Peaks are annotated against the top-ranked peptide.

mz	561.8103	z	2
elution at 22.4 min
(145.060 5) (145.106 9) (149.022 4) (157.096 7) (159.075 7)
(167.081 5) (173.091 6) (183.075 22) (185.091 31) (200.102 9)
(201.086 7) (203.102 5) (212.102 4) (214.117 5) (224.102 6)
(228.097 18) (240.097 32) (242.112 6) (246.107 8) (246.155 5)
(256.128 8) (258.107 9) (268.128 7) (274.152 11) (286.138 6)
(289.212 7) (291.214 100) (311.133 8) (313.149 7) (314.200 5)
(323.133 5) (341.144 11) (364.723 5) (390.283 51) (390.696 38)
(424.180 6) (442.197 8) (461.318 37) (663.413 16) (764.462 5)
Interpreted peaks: 291.21 is y1 +K(+144.10), 390.28 is y2 +V, 461.32 is y3 +A, 663.41 is y5 +TT, 764.46 is y6 +T, 201.09 is b2 +(+42.01)-AS, 258.11 is b3 +G, 183.08 is b2-H2O, 240.10 is b3-H2O, 341.14 is b4-H2O, 173.09 is a2, 145.06 is int(SG), 159.08 is int(GT), 185.09 is int(TT-H2O), 203.10 is int(TT), 228.10 is int(SGT-H2O), 246.11 is int(SGT)
Call: (+42.01)-ASGTTTTAVK(+144.10)
Estimated probability: 99%
Molecular formula: C44[13C]3H83N12[15N]O18 | Theoretical neutral mass: 1121.6050 Da | Precursor mass error: +0.9 ppm | Matched intensity: 67% | Cleavages seen: 7 of 9 | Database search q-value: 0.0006 | Measured neutral mass: 1121.606 Da

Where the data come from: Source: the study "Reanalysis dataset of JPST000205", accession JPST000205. The sample was obtained from Homo sapiens. Quantitative proteomics comparing a metastatic clone of the colorectal cancer cell line HCT116 with its non-metastatic parent clone. Samples were iTRAQ 4-plex labelled (metastatic: 116/117. The sample: strain: HCT116; material: cells; health: colorectal cancer; itraq mix: metastatic clone (116, 117) vs non-metastatic parent clone (114, 115). Enzymatic digestion was performed using trypsin. Instrument: LTQ Orbitrap Velos.